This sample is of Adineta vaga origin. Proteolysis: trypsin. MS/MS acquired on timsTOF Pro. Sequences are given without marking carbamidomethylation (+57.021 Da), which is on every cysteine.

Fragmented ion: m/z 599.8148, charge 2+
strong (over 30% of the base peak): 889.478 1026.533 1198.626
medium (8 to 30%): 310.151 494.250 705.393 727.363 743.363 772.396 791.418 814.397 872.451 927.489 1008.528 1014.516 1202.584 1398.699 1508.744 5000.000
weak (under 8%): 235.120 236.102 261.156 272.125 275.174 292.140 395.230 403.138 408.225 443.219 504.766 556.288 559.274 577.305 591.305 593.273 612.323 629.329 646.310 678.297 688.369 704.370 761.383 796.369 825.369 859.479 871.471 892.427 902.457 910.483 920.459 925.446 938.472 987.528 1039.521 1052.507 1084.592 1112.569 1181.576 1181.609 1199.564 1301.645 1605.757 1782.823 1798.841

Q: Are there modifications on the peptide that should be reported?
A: No reportable modification.

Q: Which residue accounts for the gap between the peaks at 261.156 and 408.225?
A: The gap comes to 147.069. The residue that fits is phenylalanine (F), residue mass 147.068.

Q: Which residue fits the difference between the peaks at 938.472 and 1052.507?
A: The match is asparagine (N): gap 114.035, residue mass 114.043.

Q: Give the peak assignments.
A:
- y_2 +NK, 261.16
- y_3 +F, 408.23
- y_6 +PLS, 705.39
- y_8 +PS, 889.48
- y_9 +H, 1026.53
- b_3 +TAH, 310.15
- b_7, 704.37
- b_9 +SF, 938.47
- b_10 +N, 1052.51
- y_6-NH3, 688.37
- y_8-H2O, 871.47
- y_8-NH3, 872.45
- y_9-H2O, 1008.53
- y_9-H2O(2+), 504.77
- b_3-H2O, 292.14
- b_9-H2O, 920.46
- a_9, 910.48
- precursor-NH3(2+), 591.31
- precursor, 1198.63
- int. HP, 235.12
- int. PSPL, 395.23
- int. PSPLSF, 629.33

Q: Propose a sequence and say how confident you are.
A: TAHPSPLSFNK (prob. 99%)

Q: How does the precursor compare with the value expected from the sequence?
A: Referenced to the computed m/z of 599.8144, the error is +0.7 ppm.

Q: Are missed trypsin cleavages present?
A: The peptide contains none.